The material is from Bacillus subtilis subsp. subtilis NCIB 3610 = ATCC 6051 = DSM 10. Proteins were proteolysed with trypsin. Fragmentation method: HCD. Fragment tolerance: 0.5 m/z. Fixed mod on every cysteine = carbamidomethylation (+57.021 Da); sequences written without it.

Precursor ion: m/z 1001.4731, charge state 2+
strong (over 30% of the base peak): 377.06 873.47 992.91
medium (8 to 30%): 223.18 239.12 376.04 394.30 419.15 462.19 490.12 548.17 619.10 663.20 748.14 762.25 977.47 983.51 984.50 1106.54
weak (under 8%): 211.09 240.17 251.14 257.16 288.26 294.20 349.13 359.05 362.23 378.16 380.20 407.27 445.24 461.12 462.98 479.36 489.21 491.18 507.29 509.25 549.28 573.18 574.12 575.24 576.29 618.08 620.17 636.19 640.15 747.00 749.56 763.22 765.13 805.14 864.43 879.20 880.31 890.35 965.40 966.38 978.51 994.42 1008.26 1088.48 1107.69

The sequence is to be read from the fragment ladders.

Precursor record: m/z 1001.4731 | charge 2+ | neutral mass 2000.932 Da.

y series, C-terminal residue first, counted from water plus a proton (19.018):
y2 288.26: +269.24 = a gap that could be L/I + R
y3 419.15: +130.89 = M
y4 548.17: +129.02 = E
y5 663.20: +115.03 = D
y6 762.25: +99.05 = V
y7 890.35: +128.10 = K/Q
y8 977.47: +87.12 = S
y9 1106.54: +129.07 = E
MH+ exceeds the last y ion by 895.40, corresponding to an unresolved gap

b ladder from the N-terminus, baseline proton = 1.007:
b2 257.16: +256.15 = perhaps K/Q + K/Q
b3 394.30: +137.14 = H
b4 507.29: +112.99 = L/I
b5 636.19: +128.90 = E

Given the precursor mass, the b ion at 636.19 and the y ion at 1106.54 break bonds that are 260.22 apart: a gap that could be E + M, or F + L/I, or L/I + M(+15.99), or P + Y

From these steps alone: [gap 256.15]HLE[gap 260.22]ES(K/Q)VDEM[gap 269.24]. Leu and Ile weigh the same, so both are written L.

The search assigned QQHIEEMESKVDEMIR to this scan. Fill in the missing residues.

256.15 Da is QQ, whose residues add up to 256.117.
260.22 Da is EM, whose residues add up to 260.083.
269.24 Da is IR, whose residues add up to 269.185.
Peptide mass: 2000.930 Da (calculated).

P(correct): 99%
Assigned peaks: 288.26: y2, 419.15: y3, 548.17: y4, 663.20: y5, 762.25: y6, 890.35: y7, 977.47: y8, 1106.54: y9, 873.47: y14^2+, 257.16: b2, 394.30: b3, 507.29: b4, 636.19: b5, 1088.48: y9-H2O, 239.12: b2-H2O, 376.04: b3-H2O, 377.06: b3-NH3, 490.12: b4-NH3, 879.20: b7-NH3, 1008.26: b8-NH3, 619.10: b5-NH3 or y10^2+, 748.14: b6-NH3 or y12^2+, 378.16: b3-NH3 isotope, 491.18: b4-NH3 isotope, 549.28: y4 isotope, 763.22: y6 isotope, 880.31: b7-NH3 isotope, 978.51: y8 isotope, 1107.69: y9 isotope